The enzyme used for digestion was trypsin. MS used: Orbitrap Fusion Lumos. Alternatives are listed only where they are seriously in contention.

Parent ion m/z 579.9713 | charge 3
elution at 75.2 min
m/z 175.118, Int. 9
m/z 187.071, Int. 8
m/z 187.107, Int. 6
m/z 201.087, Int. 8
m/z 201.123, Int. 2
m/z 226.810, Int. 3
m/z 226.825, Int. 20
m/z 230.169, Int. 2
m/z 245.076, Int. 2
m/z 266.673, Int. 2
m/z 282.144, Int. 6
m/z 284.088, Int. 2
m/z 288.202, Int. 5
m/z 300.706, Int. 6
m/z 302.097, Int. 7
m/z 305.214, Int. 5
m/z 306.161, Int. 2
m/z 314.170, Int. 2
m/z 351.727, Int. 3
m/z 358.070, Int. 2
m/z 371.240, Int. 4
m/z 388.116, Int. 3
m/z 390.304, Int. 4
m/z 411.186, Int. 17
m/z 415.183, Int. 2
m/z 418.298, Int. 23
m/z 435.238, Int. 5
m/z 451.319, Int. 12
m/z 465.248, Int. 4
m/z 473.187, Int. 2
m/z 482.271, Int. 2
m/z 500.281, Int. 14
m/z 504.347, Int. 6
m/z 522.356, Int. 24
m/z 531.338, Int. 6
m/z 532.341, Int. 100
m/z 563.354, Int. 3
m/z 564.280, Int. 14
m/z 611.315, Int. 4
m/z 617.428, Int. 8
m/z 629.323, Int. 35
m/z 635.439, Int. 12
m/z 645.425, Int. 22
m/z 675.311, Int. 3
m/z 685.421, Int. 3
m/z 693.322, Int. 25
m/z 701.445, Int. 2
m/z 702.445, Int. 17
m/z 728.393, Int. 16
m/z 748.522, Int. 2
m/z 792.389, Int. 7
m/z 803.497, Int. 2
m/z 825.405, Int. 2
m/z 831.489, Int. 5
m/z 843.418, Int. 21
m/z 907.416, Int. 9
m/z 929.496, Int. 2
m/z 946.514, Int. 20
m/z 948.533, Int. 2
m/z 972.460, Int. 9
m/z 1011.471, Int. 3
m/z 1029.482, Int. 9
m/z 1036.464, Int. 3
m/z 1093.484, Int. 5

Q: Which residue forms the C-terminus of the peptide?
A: Arginine, R.

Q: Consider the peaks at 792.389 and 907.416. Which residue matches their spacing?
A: The step is 115.027; aspartate (D) has residue mass 115.027 and matches it.

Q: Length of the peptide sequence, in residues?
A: Residues: 12.

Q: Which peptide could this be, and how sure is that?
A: (tmtpro)-LNIGEDVEEM(ox)LR - 99%

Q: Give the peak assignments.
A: y1 +R at 175.12 | y2 +L at 288.20 | y3 +M(ox) at 435.24 | y4 +E at 564.28 | y5 +E at 693.32 | y6 +V at 792.39 | y7 +D at 907.42 | y8 +E at 1036.46 | y9 +G at 1093.48 | b1 +(tmtpro)-L at 418.30 | b2 +N at 532.34 | b3 +I at 645.43 | b4 +G at 702.45 | b5 +E at 831.49 | b6 +D at 946.51 | y3-CH4SO at 371.24 | y4-CH4SO at 500.28 | y5-CH4SO at 629.32 | y5-H2O at 675.31 | y6-CH4SO at 728.39 | y7-CH4SO at 843.42 | y8-CH4SO at 972.46 | y9-CH4SO at 1029.48 | b4-NH3 at 685.42 | b6-NH3 at 929.50 | a1 at 390.30 | a2 at 504.35 | a3 at 617.43 | a5 at 803.50 | internal GE at 187.07 | internal ED at 245.08 | internal GED-H2O at 284.09 | internal GED at 302.10 | internal IGED at 415.18 | internal EDVE at 473.19 | intact tag at 305.21

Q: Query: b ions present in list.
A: b1, b2, b3, b4, b5 and b6.

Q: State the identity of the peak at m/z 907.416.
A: The peak at m/z 907.416 is the ion y7, which here means the last 7 residues (DVEEMLR), charge 1+.

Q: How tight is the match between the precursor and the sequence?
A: We calculate m/z 579.9719, so the error is -1.1 ppm.

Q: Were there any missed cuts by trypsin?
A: None were missed.